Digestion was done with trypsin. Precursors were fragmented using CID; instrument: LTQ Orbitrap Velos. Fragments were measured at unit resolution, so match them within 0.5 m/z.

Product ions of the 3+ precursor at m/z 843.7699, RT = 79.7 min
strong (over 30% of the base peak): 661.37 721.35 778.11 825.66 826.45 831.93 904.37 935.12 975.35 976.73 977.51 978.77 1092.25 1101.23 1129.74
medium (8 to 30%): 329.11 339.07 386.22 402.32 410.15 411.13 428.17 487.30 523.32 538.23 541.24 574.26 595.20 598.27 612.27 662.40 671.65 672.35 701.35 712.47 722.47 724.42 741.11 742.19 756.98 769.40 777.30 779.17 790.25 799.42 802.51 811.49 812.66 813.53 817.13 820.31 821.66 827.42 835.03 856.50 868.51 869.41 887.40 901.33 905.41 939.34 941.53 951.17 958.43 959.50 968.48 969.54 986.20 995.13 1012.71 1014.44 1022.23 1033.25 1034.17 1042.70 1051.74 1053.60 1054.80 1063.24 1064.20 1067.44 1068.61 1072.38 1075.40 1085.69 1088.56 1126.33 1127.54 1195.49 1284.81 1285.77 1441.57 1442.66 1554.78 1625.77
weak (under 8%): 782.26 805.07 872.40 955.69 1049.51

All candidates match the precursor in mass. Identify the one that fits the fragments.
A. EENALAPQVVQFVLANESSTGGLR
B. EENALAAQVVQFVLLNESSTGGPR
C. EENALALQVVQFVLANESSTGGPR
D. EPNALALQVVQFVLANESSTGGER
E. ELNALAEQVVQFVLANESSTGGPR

Option E.

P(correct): 0.99
Interpreted peaks: 935.12 is b17^2, 721.35 is b13^2, 904.37 is y9, 1129.74 is b22^2, 778.11 is b14^2, 1101.23 is b21^2, 975.35 is y10, 978.77 is b18^2, 1092.25 is b21-H2O^2, 661.37 is y7, 574.26 is y6, 1088.56 is y11, 813.53 is b15^2, 958.43 is y10-NH3, 995.13 is y19^2, 887.40 is y9-NH3, 968.48 is b9, 410.15 is b4-H2O, 662.40 is y7 M+1, 487.30 is y5, 329.11 is y3 or a3, 612.27 is b6, 790.25 is y8, 1554.78 is b14, 541.24 is b5, 905.41 is y9 M+1, 1051.74 is y20^2, 969.54 is b9 M+1, 386.22 is y4, 1625.77 is b15, 672.35 is b12^2, 428.17 is b4, 712.47 is b13-H2O^2, 1022.23 is b19^2, 1049.51 is b10-H2O